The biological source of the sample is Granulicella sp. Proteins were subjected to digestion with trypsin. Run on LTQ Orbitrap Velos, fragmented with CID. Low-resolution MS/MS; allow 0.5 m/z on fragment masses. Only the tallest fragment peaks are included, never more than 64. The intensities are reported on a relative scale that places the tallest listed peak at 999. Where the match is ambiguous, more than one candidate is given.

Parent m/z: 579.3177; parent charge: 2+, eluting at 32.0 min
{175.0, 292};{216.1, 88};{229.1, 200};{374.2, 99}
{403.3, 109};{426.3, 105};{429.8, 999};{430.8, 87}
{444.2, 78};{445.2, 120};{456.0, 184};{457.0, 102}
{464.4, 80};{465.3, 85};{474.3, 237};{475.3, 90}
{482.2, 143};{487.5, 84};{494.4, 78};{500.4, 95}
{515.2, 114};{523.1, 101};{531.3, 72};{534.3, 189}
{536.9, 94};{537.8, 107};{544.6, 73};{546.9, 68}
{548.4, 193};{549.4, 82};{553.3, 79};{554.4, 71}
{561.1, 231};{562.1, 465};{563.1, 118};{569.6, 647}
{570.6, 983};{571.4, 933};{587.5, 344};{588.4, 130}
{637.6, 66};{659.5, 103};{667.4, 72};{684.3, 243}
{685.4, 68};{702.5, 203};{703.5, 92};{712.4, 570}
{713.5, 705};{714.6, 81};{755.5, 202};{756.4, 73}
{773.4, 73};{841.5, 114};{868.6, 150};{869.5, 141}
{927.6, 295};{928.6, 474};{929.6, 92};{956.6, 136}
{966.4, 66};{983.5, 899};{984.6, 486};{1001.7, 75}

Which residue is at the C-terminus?
R (arginine).

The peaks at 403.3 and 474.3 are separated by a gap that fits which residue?
For a gap of 71.0, the match is alanine (A), with residue mass 71.0.

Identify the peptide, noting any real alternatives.
1. LADRDLALDR | 0.99

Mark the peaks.
175.0 -> y1, 403.3 -> y3, 429.8 -> y7^2, 474.3 -> y4, 475.3 -> y4 13C, 487.5 -> y8^2, 523.1 -> y9^2, 553.3 -> b5-18, 570.6 -> p-18^2, 587.5 -> y5, 588.4 -> y5 13C, 667.4 -> b6-17, 684.3 -> b6, 702.5 -> y6, 703.5 -> y6 13C, 755.5 -> b7, 756.4 -> b7 13C, 841.5 -> y7-17, 868.6 -> b8, 956.6 -> y8-17, 966.4 -> b9-17, 983.5 -> b9, 984.6 -> b9 13C

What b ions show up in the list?
b6, b7, b8 and b9.

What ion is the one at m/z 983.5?
Peak at m/z 983.5, assigned b9: the first 9 residues (LADRDLALD), charge 1+.

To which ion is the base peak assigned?
m/z 429.8 represents y7^2, namely the last 7 residues (RDLALDR), charge 2+.